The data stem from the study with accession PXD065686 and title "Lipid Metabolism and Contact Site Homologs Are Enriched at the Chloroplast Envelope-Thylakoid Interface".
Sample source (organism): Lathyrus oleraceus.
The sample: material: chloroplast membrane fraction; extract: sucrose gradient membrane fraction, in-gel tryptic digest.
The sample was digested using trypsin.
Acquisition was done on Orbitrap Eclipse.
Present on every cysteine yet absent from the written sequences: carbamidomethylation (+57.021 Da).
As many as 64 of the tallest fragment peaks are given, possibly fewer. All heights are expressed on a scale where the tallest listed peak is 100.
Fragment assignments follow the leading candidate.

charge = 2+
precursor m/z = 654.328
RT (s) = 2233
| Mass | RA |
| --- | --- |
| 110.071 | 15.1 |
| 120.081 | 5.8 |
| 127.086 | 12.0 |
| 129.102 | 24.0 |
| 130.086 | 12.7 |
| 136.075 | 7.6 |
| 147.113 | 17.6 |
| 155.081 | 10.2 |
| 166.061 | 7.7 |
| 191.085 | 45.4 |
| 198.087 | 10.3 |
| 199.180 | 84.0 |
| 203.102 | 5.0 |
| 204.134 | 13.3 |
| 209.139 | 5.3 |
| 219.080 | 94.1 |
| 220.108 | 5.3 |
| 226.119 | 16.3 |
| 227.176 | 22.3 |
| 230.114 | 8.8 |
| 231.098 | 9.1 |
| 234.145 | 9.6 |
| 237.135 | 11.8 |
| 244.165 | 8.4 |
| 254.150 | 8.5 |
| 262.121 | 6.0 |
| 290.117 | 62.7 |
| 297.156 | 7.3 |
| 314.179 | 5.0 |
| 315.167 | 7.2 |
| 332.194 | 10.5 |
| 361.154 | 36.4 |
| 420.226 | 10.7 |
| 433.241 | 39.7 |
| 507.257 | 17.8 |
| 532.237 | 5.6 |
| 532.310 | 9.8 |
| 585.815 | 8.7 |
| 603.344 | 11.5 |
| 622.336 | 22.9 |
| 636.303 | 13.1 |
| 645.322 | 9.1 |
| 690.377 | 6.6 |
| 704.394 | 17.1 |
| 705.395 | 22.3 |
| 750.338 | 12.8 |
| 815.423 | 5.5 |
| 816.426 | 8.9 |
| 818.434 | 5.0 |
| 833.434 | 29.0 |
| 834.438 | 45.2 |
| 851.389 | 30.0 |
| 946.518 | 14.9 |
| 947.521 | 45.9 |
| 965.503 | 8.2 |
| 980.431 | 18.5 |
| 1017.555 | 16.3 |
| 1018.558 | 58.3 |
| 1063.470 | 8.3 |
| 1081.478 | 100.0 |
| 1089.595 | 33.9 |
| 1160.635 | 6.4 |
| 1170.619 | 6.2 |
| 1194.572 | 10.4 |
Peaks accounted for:
* 147.113 = y1+
* 234.145 = y2+
* 420.226 = y3+
* 507.257 = y4+
* 636.303 = y5+
* 750.338 = y6+
* 851.389 = y7+
* 980.431 = y8+
* 1081.478 = y9+
* 1194.572 = y10+
* 227.176 = b2+
* 129.102 = y1-H2O+
* 130.086 = y1-NH3+
* 1063.470 = y9-H2O+
* 532.237 = y9-H2O++
* 199.180 = a2+
* 645.322 = prec-H2O++
Candidate peptides:
1. IITETNESWSK, probability 99%
Modified residues: none
Molecular formula: C57H90N14O21
Bonds covered: 10 of 10
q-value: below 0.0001
Source protein: inorganic diphosphatase (KIW84_015634, A0A9D5BRC8)
Position in protein: 267-277
Measured neutral mass: 1306.641 Da
Order taken from the database: none
Likely also present: M(ox)AAAIETAVTQGK (2+), giving y2+ 204.134, b2+ 219.080, b3+ 290.117, y3+ 332.194, b4+ 361.154, y4+ 433.241, y5+ 532.310, y6+ 603.344, y7+ 704.394, y8+ 833.434, y9+ 946.518, y10+ 1017.555